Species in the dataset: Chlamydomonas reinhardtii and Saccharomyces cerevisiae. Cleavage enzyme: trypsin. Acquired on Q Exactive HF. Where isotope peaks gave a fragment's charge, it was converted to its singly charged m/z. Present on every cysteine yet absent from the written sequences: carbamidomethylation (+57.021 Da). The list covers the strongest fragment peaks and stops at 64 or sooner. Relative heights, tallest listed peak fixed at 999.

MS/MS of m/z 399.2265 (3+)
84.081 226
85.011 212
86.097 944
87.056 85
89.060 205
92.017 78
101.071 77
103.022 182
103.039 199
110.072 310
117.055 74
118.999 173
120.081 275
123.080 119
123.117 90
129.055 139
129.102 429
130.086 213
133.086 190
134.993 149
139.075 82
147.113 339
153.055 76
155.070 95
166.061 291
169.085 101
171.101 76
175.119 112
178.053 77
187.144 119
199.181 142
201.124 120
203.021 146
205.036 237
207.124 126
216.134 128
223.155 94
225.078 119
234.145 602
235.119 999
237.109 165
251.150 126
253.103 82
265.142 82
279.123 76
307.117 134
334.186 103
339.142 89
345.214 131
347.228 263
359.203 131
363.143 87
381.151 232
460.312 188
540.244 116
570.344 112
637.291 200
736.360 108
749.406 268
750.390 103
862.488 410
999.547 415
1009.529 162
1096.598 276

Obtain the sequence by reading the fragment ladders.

The precursor appears at m/z 399.2265 with charge 3+; its neutral mass is 1194.658 Da.

y series from the C-terminal end, starting value H2O + H+ (19.018):
y1 147.113: +128.095 = K
y2 234.145: +87.032 = S
y3 347.228: +113.083 = L/I
y4 460.312: +113.084 = L/I
y? 749.406: +289.094 = a gap, left open
y? 862.488: +113.082 = L/I
y? 999.547: +137.059 = H
y? 1096.598: +97.051 = P
From: last y ion; to: whole peptide (MH+); difference: 99.07 = V

b series (read from the N-terminus; start 1.007, a proton):
b? 334.186: +333.179 = a gap, left open
b? 736.360: +402.174 = a gap, left open

Putting the steps together: VPHL[289.094 Da]LLSK. This is not a full sequence. Mass does not tell L from I, so L stands for either.

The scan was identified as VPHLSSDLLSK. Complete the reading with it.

- SSD: calculated 289.091, observed 289.094
Calculated mass 1194.661 Da; observed 1194.658 Da.

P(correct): 99%
Fragment matches:
147.113: y1 +K
234.145: y2 +S
347.228: y3 +L
460.312: y4 +L
749.406: y7 +SSD
862.488: y8 +L
999.547: y9 +H
1096.598: y10 +P
334.186: b3 +VPH
736.360: b7
129.102: y1-H2O
130.086: y1-NH3
216.134: y2-H2O
637.291: internal PHLSSD
84.081: imm K-NH3
86.097: imm L/I
110.072: imm H